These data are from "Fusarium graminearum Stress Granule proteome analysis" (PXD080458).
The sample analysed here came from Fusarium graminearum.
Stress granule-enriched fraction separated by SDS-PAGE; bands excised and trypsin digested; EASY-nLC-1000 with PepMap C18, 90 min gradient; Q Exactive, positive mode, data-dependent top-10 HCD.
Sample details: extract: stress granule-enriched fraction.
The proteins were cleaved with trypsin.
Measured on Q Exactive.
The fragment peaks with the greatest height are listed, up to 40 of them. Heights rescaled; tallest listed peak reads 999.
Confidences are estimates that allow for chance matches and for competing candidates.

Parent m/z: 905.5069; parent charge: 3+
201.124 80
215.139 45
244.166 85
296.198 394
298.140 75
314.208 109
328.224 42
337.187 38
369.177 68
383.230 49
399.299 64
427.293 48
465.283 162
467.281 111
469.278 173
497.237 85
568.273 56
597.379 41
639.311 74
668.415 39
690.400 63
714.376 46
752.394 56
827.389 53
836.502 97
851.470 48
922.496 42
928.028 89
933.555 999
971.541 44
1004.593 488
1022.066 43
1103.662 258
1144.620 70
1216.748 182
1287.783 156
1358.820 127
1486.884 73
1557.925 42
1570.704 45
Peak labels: 244.166 = y2, 469.278 = y4, 597.379 = y5, 668.415 = y6, 836.502 = y8, 933.555 = y9, 467.281 = y9 2+, 1004.593 = y10, 1103.662 = y11, 1216.748 = y12, 1287.783 = y13, 1358.820 = y14, 1486.884 = y15, 1557.925 = y16, 928.028 = y19 2+, 971.541 = y20 2+, 1022.066 = y21 2+, 1144.620 = y24 2+, 201.124 = b2, 314.208 = b3, 427.293 = b4, 296.198 = b3-H2O, 399.299 = a4, 215.139 = TL internal, 298.140 = PAE internal, 328.224 = TLL internal, 337.187 = APPA internal, 369.177 = PAEA internal, 465.283 = PPAAK internal, 497.237 = PAEAQ internal, 568.273 = PAEAQA internal
Leading candidate: VTLLSSATSPAEAQAALVAPPAAKPQPK, high
Modified residues: none
Molecular formula: C121H204N32O38
Monoisotopic mass: 2713.5014 Da
Bonds covered: 19 of 27
Organism: Gibberella zeae
Neutral mass: 2713.499 Da
Order not fixed by the main ion series: V1-T2, S5-A7, P10-E12, P21-A22, P25-Q26, P27-K28